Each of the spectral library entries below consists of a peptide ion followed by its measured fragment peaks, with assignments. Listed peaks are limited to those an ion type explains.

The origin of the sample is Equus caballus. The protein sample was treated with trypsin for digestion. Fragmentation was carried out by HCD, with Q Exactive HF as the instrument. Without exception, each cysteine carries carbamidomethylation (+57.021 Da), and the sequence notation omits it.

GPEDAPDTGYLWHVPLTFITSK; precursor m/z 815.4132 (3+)
<pre>
[234.146, 14] (y2)
[256.130, 9] (a3)
[284.127, 22] (b3)
[335.195, 21] (y3)
[342.131, 28] (internal PED)
[381.139, 8] (b4-H2O)
[399.152, 21] (b4)
[442.196, 11] (a5)
[448.281, 10] (y4)
[452.180, 9] (b5-H2O)
[470.190, 25] (b5)
[534.222, 7] (internal PDTGY)
[595.346, 7] (y5)
[647.312, 11] (internal PDTGYL)
[696.398, 9] (y6)
[881.986, 15] (y15^2)
[906.534, 100] (y8)
[979.516, 7] (y17-NH3^2)
[988.025, 84] (y17^2)
[1005.605, 27] (y9)
[1023.547, 18] (y18^2)
[1081.046, 12] (y19^2)
[1142.667, 28] (y10)
[1145.588, 10] (y20^2)
[1328.749, 21] (y11)
[1441.817, 8] (y12)
</pre>
Confidence: 0.99

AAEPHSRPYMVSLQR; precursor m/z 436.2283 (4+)
<pre>
[136.076, 13] (Imm-Y)
[143.082, 31] (b2)
[158.093, 7] (y1-NH3)
[173.093, 36] (internal AE-CO)
[173.130, 17] (internal SL-CO)
[175.120, 40] (y1)
[201.088, 21] (internal AE)
[201.125, 8] (internal SL)
[207.124, 11] (internal PH-CO)
[235.120, 31] (internal PH)
[272.124, 6] (b3)
[286.153, 19] (y2-NH3)
[303.179, 46] (y2)
[375.189, 7] (b7^2)
[416.265, 32] (y3)
[458.578, 53] (y11^3)
[490.928, 66] (y12^3)
[503.296, 99] (y4)
[505.248, 37] (b9^2)
[570.771, 20] (b10^2)
[575.314, 7] (y9^2)
[602.365, 34] (y5)
[609.824, 6] (y10-H2O^2)
[618.832, 71] (y10^2)
[678.851, 10] (y11-NH3^2)
[687.362, 76] (y11^2)
[726.886, 6] (y12-H2O^2)
[727.374, 8] (y12-NH3^2)
[735.889, 100] (y12^2)
[738.368, 13] (internal PHSRPY)
[993.517, 11] (y8)
</pre>
Confidence: 0.99